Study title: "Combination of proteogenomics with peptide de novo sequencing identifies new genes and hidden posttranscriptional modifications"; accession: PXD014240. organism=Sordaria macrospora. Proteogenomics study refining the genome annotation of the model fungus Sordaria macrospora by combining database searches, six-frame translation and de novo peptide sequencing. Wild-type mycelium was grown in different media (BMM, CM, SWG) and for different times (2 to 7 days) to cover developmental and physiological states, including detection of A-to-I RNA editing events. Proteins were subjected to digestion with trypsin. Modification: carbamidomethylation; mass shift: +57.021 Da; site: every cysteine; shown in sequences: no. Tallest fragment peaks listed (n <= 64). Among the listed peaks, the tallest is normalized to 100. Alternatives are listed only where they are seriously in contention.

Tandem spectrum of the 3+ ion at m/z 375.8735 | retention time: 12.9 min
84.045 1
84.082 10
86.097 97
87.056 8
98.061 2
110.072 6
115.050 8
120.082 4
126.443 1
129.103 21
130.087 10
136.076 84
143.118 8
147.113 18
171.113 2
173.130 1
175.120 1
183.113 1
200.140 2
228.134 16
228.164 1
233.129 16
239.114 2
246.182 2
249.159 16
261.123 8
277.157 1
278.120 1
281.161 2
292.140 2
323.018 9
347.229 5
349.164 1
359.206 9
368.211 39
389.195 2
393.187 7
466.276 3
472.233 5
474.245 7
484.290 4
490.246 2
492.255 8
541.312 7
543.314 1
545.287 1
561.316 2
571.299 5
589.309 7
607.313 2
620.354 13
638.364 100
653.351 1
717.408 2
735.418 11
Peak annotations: imm K-NH3 = 84.082, imm L/I = 86.097, a2 = 87.056, imm H = 110.072, b2 = 115.050, y1-H2O = 129.103, y1-NH3 = 130.087, imm Y = 136.076, internal GL-CO = 143.118, y1 = 147.113, internal GL = 171.113, a3 = 200.140, b3 = 228.134, internal YP-CO = 233.129, internal HT = 239.114, y2 = 246.182, internal LY-CO = 249.159, internal YP = 261.123, internal LY = 277.157, internal PGH = 292.140, y3 = 347.229, y7-H2O 2+ = 359.206, y7 2+ = 368.211, internal PPGH = 389.195, internal PGHT = 393.187, y4-H2O = 466.276, y4 = 484.290, internal PGHTV = 492.255, y5 = 541.312, internal PPGHTV = 589.309, y6-H2O = 620.354, y6 = 638.364, y7-H2O = 717.408, y7 = 735.418
Best hit: GGLYPPGHTVK
ID confidence: confident, 99%
Runners-up: nothing close
Bond coverage: 9 of 10 | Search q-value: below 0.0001 | Species: Sordaria macrospora | Precursor neutral mass: 1124.599 Da | Residues whose order the peaks leave open: none